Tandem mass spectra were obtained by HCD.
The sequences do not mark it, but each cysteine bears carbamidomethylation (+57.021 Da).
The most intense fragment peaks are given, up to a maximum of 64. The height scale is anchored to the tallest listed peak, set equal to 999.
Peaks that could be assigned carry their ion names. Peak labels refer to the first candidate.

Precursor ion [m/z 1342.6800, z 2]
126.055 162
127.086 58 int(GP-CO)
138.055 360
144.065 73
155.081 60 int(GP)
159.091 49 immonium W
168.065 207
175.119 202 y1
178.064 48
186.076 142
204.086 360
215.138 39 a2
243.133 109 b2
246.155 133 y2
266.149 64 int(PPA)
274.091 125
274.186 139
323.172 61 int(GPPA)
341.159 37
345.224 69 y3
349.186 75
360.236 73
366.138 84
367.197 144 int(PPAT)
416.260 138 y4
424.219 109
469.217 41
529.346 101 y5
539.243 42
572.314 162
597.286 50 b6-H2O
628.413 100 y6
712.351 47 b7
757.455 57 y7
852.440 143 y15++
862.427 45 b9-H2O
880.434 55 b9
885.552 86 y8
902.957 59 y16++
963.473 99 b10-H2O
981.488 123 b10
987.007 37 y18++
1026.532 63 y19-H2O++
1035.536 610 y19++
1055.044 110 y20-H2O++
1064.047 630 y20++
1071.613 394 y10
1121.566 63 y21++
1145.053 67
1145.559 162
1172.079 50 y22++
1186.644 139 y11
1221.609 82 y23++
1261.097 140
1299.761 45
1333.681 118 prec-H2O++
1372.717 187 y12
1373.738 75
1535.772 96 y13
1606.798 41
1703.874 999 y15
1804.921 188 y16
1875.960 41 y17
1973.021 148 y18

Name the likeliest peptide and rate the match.
LEVTDGPPATPAYWDGEKEVLAVAR
Probability correct: 99%

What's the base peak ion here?
m/z 1703.874, ion y15, the last 15 residues (PAYWDGEKEVLAVAR), charge 1+.